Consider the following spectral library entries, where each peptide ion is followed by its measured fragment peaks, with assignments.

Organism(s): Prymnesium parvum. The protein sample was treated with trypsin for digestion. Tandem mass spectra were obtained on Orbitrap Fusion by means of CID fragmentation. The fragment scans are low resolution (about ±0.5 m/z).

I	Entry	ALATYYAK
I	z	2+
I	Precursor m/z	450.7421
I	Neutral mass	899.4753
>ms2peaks
143.08 [0.108]
147.13 [0.040] <y(1)>
157.12 [0.249] <a(2)>
175.12 [0.040]
183.24 [0.027]
185.15 [0.415] <b(2)>
211.12 [0.080]
213.21 [0.084]
218.23 [0.086] <y(2)>
242.14 [0.051]
246.12 [0.040]
256.12 [0.163] <b(3)>
272.26 [0.060]
329.66 [0.082]
330.20 [0.027]
331.32 [0.035]
343.14 [0.080]
357.18 [0.038] <b(4)>
359.36 [0.039]
371.09 [0.059]
371.67 [0.031]
379.69 [0.254]
381.28 [0.032] <y(3)>
386.24 [0.345]
386.81 [0.152]
388.32 [0.046]
400.28 [0.045]
401.18 [0.027]
414.15 [0.044]
415.20 [0.082] <y(7)++>
418.71 [0.041]
428.21 [0.032]
432.17 [0.029]
432.96 [0.030]
433.32 [0.028]
438.39 [0.030]
441.25 [0.185]
441.75 [0.683] <precursor-H2O++>
442.35 [0.036]
444.10 [0.030]
444.59 [0.088]
445.21 [0.148]
459.29 [0.056]
530.35 [0.099]
541.28 [0.028]
544.28 [0.035] <y(4)>
558.26 [0.030]
574.46 [0.029]
628.35 [0.030] <y(5)-NH3>
645.39 [0.527] <y(5)>
655.31 [0.036]
658.32 [0.077]
665.18 [0.034]
673.14 [0.028]
683.37 [0.087] <b(6)>
687.38 [0.074]
688.31 [0.027]
698.53 [0.028]
715.38 [0.027]
716.37 [1.000] <y(6)>
725.41 [0.028]
754.46 [0.100] <b(7)>
758.49 [0.455]
829.43 [0.041] <y(7)>
Assignment confidence: near certain

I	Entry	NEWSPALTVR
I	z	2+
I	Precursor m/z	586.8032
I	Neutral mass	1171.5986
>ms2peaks
181.10 [0.039]
199.05 [0.073]
202.19 [0.046]
216.06 [0.094] <a(2)>
226.08 [0.188] <b(2)-H2O>
244.06 [0.380] <b(2)>
260.24 [0.071]
274.25 [0.062] <y(2)>
371.24 [0.038]
373.14 [0.042]
375.19 [0.167] <y(3)>
377.17 [0.037]
402.21 [0.036] <a(3)>
403.08 [0.042]
430.18 [0.632] <b(3)>
430.60 [0.046]
431.10 [0.104]
432.15 [0.074]
456.22 [0.043]
465.01 [0.035]
481.20 [0.072]
486.80 [0.037]
498.28 [0.047]
499.13 [0.043]
500.17 [0.085] <b(4)-NH3>
514.74 [0.250]
515.26 [0.113]
515.70 [0.039]
516.24 [0.080]
517.21 [0.398] <b(4)>
518.16 [0.099] <b(4) M+1>
529.35 [0.047]
529.88 [0.049] <y(9)++>
545.31 [0.050]
551.28 [0.042]
568.82 [0.067]
569.25 [0.074]
570.20 [0.044]
575.61 [0.061]
576.47 [0.038]
577.77 [0.595] <precursor-H2O++>
578.26 [0.456]
578.80 [0.127]
642.31 [0.062]
656.45 [0.641] <y(6)>
657.38 [0.409]
658.15 [0.044]
659.47 [0.054]
660.30 [0.044]
730.49 [0.063]
743.50 [0.818] <y(7)>
744.44 [0.252] <y(7) M+1>
770.58 [0.051]
781.37 [0.104] <b(7)-NH3>
796.44 [0.035]
799.21 [0.045]
843.40 [0.040]
857.55 [0.054]
913.45 [0.047]
929.57 [1.000] <y(8)>
930.51 [0.505] <y(8) M+1>
969.50 [0.035]
998.51 [0.040] <b(9)>
1026.44 [0.044]
Assignment confidence: near certain

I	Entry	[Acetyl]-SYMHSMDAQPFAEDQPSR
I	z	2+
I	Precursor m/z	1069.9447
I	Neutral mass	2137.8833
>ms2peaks
469.28 [0.168] <y(4)-H2O>
470.24 [0.211] <y(4)-NH3>
487.34 [0.319] <y(4)>
561.18 [0.215] <b(4)>
562.40 [0.122]
602.12 [0.159] <y(5)>
803.48 [0.150]
858.47 [0.215] <y(15)++>
858.93 [0.235]
894.37 [0.507] <b(7)>
894.90 [0.109]
895.28 [0.134]
895.67 [0.132]
896.50 [0.177]
900.43 [0.129]
914.55 [0.127]
924.28 [0.117]
955.56 [0.114]
965.30 [0.312] <b(8)>
966.43 [0.223] <b(8) M+1>
982.39 [0.176]
983.26 [0.129]
1029.49 [0.156] <y(9)-NH3>
1035.78 [0.238]
1043.86 [0.100]
1046.51 [1.000] <y(9)>
1047.51 [0.832] <y(9) M+1>
1047.98 [0.181]
1048.51 [0.353]
1052.06 [0.099]
1052.53 [0.154]
1052.85 [0.148]
1053.27 [0.204]
1061.54 [0.283]
1061.89 [0.414] <precursor-NH3++>
1093.47 [0.544] <b(9)>
1094.47 [0.669]
1095.52 [0.127]
1157.64 [0.137]
1174.40 [0.107] <y(10)>
1198.77 [0.100]
1245.39 [0.148] <y(11)>
1245.72 [0.120]
1246.66 [0.341]
1307.59 [0.150]
1337.35 [0.139] <b(11)>
1360.46 [0.293] <y(12)>
1361.66 [0.309]
1491.68 [0.184] <y(13)>
1492.74 [0.359]
1493.74 [0.145]
1578.57 [0.234] <y(14)>
1578.91 [0.172]
1579.50 [0.474]
1580.72 [0.206]
1635.68 [0.195] <b(14)-NH3>
1652.54 [0.252] <b(14)>
1653.64 [0.357]
1715.76 [0.105] <y(15)>
1716.72 [0.175]
1717.86 [0.159]
1781.46 [0.140]
1781.88 [0.132]
1782.70 [0.190]
Assignment confidence: near certain